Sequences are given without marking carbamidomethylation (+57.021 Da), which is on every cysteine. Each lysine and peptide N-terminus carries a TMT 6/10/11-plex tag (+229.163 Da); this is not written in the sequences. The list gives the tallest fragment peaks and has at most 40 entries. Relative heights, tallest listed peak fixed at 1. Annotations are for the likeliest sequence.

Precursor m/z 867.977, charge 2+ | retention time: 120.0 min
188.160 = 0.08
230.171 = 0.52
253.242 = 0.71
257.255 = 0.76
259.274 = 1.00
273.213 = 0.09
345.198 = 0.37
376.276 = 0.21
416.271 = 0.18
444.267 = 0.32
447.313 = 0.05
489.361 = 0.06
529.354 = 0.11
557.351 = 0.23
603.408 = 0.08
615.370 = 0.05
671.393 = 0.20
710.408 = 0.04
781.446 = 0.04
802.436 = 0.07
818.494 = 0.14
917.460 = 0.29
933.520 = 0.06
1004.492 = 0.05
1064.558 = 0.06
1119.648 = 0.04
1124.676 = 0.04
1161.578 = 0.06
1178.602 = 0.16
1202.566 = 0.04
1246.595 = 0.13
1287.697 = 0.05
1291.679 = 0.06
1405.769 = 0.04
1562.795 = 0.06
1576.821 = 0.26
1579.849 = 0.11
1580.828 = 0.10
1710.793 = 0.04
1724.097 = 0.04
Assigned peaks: 376.28 y1 | 489.36 y2 | 603.41 y3 | 818.49 y5 | 933.52 y6 | 1064.56 y7 | 1178.60 y8 | 1291.68 y9 | 345.20 b1 | 444.27 b2 | 557.35 b3 | 671.39 b4 | 802.44 b5 | 917.46 b6 | 1004.49 b7 | 1246.60 b9 | 1161.58 y8-NH3 | 416.27 a2 | 529.35 a3 | 230.17 whole tag
Interpretation: DVINMDSQNLK
Confidence: 99%
Formula: C68[13C]8H129N17[15N]2O24S
Monoisotopic mass: 1733.9388 Da
Explained intensity: 48%
Protein's organism: Mytilus galloprovincialis
Measured neutral mass: 1733.939 Da
Specificity: one end was not made by the enzyme

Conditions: The sample material stems from Mytilus galloprovincialis. The peptides result from digestion with trypsin. The spectra were recorded on LTQ Orbitrap Elite.